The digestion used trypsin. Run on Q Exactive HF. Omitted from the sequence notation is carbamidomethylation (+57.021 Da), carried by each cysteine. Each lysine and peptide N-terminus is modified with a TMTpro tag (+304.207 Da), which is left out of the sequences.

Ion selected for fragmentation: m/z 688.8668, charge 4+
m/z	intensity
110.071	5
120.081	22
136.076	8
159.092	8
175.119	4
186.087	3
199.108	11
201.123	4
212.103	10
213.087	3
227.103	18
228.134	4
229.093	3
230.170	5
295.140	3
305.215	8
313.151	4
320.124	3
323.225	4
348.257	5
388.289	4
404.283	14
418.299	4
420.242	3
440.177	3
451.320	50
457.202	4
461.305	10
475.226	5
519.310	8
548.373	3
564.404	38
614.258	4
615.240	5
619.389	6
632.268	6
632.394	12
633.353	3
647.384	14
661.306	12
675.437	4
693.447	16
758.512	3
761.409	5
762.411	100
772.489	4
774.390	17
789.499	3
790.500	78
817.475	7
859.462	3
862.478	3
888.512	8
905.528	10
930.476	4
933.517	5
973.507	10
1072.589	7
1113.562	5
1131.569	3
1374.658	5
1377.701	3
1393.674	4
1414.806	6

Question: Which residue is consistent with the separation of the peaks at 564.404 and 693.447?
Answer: That is a gap of 129.043, so it matches glutamate (E) (residue mass 129.043).

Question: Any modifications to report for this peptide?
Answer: No, none to report.

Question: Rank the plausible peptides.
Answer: VGWDPNTGFDLNNLDPELK - 0.99

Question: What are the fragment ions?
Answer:
120.081  imm F
159.092  imm W
199.108  int(PE-28)
212.103  int(PN)
213.087  int(DP)
227.103  int(PE)
228.134  int(LN)
229.093  int(NN)
295.140  int(PNT-18)
305.215  whole tag
313.151  int(PNT)
320.124  int(GFD)
404.283  b1
451.320  y1
457.202  int(DLNN)
461.305  b2
564.404  y2
619.389  a3
632.268  int(PNTGFD)
647.384  b3
675.437  y3-18
693.447  y3
762.411  b4
772.489  y4-18
790.500  y4
859.462  b5
905.528  y5
973.507  b6
1113.562  b8-18
1131.569  b8
1393.674  b10

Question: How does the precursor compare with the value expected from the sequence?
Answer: Since the calculated m/z is 688.8664, the error works out to +0.6 ppm.

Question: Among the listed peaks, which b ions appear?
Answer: b1, b2, b3, b4, b5, b6, b8 and b10.

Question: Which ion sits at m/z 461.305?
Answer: Peak m/z 461.305 -> b2: the first 2 residues (VG), charge 1+.